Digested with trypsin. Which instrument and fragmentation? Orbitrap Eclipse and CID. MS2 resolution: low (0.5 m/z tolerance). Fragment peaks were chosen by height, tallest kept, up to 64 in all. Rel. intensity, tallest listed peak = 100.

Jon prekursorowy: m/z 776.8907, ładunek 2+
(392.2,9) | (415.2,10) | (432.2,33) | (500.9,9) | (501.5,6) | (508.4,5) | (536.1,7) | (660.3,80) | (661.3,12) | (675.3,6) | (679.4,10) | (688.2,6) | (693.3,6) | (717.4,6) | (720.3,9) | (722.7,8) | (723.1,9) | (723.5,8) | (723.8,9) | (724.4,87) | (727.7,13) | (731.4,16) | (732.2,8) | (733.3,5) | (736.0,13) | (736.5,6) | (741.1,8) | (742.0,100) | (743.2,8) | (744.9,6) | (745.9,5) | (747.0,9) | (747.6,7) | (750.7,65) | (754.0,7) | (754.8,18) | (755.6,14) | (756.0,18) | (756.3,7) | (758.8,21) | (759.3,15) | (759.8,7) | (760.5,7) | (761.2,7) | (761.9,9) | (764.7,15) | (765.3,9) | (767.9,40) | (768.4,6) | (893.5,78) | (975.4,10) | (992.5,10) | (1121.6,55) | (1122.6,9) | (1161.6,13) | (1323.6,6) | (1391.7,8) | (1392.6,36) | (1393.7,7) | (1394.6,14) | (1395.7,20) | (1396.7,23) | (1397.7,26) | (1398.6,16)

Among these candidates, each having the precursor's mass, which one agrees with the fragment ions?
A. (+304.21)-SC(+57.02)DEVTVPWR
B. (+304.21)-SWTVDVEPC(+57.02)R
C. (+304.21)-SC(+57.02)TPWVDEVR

Select B ((+304.21)-SWTVDVEPC(+57.02)R).

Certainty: 99%
Explained peaks:
392.2 b1
415.2 y3-NH3
432.2 y3
660.3 y5
679.4 b3
767.9 precursor-H2O 2+
893.5 b5
975.4 y8
992.5 b6
1121.6 b7
1122.6 b7 M+1
1161.6 y9